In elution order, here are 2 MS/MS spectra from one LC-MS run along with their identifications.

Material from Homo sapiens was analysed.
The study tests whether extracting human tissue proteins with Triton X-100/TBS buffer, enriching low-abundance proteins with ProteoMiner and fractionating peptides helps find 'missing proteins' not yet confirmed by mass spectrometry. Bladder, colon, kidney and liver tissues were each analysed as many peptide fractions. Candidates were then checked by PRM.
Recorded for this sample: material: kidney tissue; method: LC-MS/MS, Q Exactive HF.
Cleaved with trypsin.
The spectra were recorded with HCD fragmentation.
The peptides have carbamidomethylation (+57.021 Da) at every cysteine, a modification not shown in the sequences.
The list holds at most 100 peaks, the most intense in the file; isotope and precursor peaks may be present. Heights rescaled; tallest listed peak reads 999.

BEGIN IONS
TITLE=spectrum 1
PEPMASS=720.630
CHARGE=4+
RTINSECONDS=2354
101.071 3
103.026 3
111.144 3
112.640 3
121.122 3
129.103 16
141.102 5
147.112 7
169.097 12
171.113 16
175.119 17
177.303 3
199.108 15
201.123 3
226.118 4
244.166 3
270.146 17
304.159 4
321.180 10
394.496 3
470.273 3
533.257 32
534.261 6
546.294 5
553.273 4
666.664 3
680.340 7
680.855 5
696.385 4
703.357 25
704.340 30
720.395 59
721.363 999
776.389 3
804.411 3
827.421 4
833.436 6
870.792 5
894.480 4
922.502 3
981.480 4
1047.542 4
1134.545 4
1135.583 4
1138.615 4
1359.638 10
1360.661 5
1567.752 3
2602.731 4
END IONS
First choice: TPALSPQRPLTTQQPQSGTLKDPDSSK isolated at M+1
Match confidence: very likely, 90%
Ion assignments: 533.257 y(5); 270.146 b(3); 171.113 a(2); 129.103 y(1)-H2O; 199.108 b(2); 321.180 y(3); 680.340 y(13)^2; 147.112 y(1); 534.261 y(5) iso1; 1134.545 y(11); 1047.542 y(10); 696.385 b(13)^2; 776.389 y(7); 101.071 Q immonium

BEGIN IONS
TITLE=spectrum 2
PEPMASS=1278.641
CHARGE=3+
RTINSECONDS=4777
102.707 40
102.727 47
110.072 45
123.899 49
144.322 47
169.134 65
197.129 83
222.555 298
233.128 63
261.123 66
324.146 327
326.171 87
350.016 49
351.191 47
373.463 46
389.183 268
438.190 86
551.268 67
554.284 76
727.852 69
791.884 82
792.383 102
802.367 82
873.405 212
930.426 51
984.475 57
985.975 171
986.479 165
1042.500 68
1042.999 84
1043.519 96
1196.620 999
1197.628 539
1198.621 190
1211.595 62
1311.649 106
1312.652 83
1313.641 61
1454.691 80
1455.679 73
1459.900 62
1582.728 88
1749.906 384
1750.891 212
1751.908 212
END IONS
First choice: WHNLPAHQGAVQDQPYQLPVEIDPLIASNTGMHR isolated at M+1
Match confidence: very likely, 90%
Ion assignments: 1196.620 y(11); 1197.628 y(11) iso1; 1749.906 y(16); 324.146 b(2); 389.183 int QPY; 873.405 y(8); 1198.621 y(11) iso2; 985.975 b(17)^2; 986.479 b(17)^2 iso1; 1311.649 y(12); 792.383 b(14)^2 iso1; 1582.728 b(14); 326.171 int PVE; 438.190 b(3); 1042.999 b(18)^2 iso1; 1312.652 y(12) iso1; 197.129 int PV; 791.884 b(14)^2; 802.367 y(7); 1454.691 b(13); 554.284 int PVEID; 727.852 b(13)^2; 1042.500 b(18)^2; 551.268 b(4); 261.123 int PY; 169.134 int PV-CO; 233.128 int PY-CO; 1211.595 b(11); 984.475 b(8); 110.072 H immonium